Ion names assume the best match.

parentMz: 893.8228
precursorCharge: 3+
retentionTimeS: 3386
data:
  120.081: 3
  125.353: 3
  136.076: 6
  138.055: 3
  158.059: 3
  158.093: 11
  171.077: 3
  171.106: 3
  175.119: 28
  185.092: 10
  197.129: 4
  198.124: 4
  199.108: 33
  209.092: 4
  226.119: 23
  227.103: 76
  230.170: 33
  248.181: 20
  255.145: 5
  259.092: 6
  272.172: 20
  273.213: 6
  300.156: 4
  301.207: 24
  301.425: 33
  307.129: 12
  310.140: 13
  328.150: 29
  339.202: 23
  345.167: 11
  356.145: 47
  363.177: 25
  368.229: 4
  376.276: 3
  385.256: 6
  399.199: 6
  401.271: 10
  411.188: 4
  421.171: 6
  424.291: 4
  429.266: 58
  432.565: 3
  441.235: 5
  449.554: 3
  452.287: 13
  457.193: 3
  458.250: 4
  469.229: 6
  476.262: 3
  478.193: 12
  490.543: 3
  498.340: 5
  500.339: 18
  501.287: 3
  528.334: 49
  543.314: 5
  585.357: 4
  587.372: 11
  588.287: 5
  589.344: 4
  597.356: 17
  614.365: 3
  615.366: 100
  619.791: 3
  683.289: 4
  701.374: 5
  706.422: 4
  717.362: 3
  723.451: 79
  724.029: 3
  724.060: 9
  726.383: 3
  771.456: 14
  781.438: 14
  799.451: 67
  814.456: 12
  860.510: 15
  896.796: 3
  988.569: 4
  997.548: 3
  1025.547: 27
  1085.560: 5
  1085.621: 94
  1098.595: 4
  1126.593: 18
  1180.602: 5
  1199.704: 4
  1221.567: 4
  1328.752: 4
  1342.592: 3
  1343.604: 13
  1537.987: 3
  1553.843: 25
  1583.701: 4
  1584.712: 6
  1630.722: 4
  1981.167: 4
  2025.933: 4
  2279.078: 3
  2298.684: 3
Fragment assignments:
175.119	y1 +R
272.172	y2 +P
385.256	y3 +L
498.340	y4 +L
723.451	y6 +PQ
860.510	y7 +H
988.569	y8 +Q
1085.621	y9 +P
543.314	y9(2+)
1553.843	y13
301.207	b1 +[+229.1629]-A
429.266	b2 +Q
528.334	b3 +V
615.366	b4 +S
799.451	b6 +PS
1025.547	b8 +PE
1126.593	b9 +T
158.093	y1-17
255.145	y2-17
368.229	y3-17
706.422	y6-17
597.356	b4-18
781.438	b6-18
273.213	a1
401.271	a2
500.339	a3
587.372	a4
771.456	a6
997.548	a8
1098.595	a9
185.092	int. SP
198.124	int. PQ-28
199.108	int. TP
209.092	int. PE-18
226.119	int. PQ
227.103	int. PE
259.092	int. EE
310.140	int. PET-18
328.150	int. PET
339.202	int. IPQ
356.145	int. PEE
363.177	int. PQH
411.188	int. PSPE
452.287	int. PQLL
457.193	int. ETPE
469.229	int. PEEI
476.262	int. IPQH
588.287	int. PQHPQ
683.289	int. PETPEE
701.374	int. PQHPQL
230.170	intact tag
First choice: [+229.1629]-AQVSPSPETPEEIPQHPQLLPR 90%
Calculated monoisotopic mass: 2678.4231 Da; Error: +8.8 ppm; Cleavages seen: 15 of 21; Protein match: Fibulin-2 (Fbln2, P37889); Residues: 383-404; Taxon: Mus musculus; Observed mass: 2678.447 Da

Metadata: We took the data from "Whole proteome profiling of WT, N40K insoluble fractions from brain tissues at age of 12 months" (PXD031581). The biological material was derived from Mus musculus. Sample conditions: run type: fraction series; material: hippocampus; time: 12 months of age; extract: RIPA-insoluble fraction (8 M urea, 2% SDS); tmt mix: wild type and N40K transgenic; fraction: 32. The proteins were cleaved with trypsin. Data were collected with HCD fragmentation on Q Exactive HF.